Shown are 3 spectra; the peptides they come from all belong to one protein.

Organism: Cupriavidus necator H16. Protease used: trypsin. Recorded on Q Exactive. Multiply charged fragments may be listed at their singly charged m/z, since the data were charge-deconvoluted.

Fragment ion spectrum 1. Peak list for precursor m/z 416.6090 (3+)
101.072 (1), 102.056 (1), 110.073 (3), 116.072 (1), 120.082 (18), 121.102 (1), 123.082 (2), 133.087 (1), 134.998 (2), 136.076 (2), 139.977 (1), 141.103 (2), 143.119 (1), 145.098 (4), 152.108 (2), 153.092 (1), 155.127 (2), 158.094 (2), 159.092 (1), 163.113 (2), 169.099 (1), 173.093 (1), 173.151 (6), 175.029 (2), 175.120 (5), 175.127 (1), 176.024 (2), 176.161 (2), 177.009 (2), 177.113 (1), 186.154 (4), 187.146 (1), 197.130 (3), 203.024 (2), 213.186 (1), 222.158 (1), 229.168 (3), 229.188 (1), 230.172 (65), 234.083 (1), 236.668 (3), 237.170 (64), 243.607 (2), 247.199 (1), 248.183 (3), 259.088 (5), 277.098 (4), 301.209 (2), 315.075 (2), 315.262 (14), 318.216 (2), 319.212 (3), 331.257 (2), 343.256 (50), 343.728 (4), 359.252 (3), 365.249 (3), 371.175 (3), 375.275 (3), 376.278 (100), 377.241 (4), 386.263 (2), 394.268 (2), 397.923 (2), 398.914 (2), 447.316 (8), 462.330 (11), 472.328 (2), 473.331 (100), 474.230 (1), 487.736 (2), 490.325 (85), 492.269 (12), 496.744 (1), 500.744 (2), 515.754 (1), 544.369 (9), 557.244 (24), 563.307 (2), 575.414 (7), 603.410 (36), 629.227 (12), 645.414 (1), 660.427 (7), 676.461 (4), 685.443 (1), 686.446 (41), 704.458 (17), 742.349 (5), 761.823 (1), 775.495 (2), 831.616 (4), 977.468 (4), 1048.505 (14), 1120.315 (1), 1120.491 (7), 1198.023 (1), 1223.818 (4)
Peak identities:
ion	m/z
F immonium	120.082
internal-AP-CO	141.103
internal-TA-CO	145.098
internal-AP	169.099
internal-TA	173.093
whole tag	230.172
y2++	237.170
a1	315.262
b1	343.256
y1-NH3	359.252
y1	376.278
a2	462.330
y2	473.331
b2	490.325
y3	544.369
a3	575.414
b3	603.410
y4	645.414
a4	676.461
b4-H2O	686.446
b4	704.458
b5	775.495
Best match: [+229.1629]-LFLTAPK[+229.1629]
Reliability: very strong, 99%

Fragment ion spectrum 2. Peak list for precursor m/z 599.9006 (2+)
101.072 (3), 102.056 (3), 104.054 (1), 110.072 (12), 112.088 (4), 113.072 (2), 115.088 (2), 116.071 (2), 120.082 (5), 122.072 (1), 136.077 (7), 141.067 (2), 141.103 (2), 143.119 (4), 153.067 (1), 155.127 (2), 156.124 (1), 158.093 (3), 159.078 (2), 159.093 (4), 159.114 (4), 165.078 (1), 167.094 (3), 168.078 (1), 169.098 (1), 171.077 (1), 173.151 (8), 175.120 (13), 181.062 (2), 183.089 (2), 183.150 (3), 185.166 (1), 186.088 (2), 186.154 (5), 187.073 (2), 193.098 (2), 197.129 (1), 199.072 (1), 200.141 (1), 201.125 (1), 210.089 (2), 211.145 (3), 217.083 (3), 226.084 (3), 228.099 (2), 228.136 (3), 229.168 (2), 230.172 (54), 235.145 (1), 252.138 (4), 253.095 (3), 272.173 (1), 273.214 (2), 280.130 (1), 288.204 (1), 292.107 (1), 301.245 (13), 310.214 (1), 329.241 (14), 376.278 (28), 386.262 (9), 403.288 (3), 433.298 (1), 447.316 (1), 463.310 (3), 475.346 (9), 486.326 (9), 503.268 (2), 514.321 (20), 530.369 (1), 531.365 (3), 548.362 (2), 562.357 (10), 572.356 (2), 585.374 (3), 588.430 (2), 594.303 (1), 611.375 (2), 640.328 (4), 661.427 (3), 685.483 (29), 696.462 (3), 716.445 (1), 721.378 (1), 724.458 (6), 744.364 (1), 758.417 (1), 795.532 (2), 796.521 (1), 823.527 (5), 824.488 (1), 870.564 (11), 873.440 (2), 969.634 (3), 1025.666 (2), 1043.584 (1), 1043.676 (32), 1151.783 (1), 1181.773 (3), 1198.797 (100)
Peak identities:
ion	m/z
Q immonium	101.072
whole tag	230.172
a1	301.245
internal-PLV	310.214
b1	329.241
y1	376.278
b2	386.262
y2	475.346
a3	486.326
b3	514.321
y3	588.430
b4	611.375
y4	685.483
a5	696.462
b5	724.458
a6	795.532
y5-NH3	796.521
b6	823.527
y6	870.564
precursor	1198.797
Best match: [+229.1629]-VGQPLVK[+229.1629]
Reliability: very strong, 99%

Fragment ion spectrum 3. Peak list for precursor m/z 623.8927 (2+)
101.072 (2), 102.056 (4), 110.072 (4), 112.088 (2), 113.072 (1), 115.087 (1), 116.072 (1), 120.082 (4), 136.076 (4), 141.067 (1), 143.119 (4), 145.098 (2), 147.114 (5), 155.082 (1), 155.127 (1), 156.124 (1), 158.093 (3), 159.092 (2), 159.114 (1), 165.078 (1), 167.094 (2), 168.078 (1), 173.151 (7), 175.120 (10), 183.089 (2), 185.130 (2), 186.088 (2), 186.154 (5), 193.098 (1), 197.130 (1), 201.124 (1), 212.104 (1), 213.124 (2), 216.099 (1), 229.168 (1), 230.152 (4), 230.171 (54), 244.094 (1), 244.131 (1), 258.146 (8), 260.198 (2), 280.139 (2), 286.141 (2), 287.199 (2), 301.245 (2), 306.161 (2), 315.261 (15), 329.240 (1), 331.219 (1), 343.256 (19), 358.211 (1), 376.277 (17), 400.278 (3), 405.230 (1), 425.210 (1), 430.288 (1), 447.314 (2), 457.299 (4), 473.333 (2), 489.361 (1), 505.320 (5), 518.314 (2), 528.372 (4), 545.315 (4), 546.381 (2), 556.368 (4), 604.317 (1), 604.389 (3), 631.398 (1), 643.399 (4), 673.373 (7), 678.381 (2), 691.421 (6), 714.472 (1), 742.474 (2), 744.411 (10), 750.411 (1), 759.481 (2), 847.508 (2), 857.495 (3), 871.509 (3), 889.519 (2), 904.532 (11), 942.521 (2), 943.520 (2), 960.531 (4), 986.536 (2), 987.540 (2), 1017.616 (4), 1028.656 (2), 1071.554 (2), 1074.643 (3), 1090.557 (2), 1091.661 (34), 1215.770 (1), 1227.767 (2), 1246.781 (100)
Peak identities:
ion	m/z
E immonium	102.056
whole tag	230.171
internal-GVS	244.131
a1	315.261
b1	343.256
y1	376.277
b2	400.278
b3	457.299
y2	505.320
a4	528.372
b4	556.368
y3	604.389
b5	643.399
y4	691.421
a6	714.472
b6	742.474
y6	847.508
b7	871.509
y7	904.532
precursor	1246.781
Best match: [+229.1629]-IGGVSVEK[+229.1629]
Reliability: very strong, 99%

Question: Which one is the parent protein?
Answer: Conserved hypothetical membrane protein (H16_B2071, Q0JZH1).

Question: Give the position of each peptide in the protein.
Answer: VGQPLVK (305-311), IGGVSVEK (925-932), LFLTAPK (1302-1308).

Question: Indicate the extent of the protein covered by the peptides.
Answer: 22 of 1329 residues covered (2%).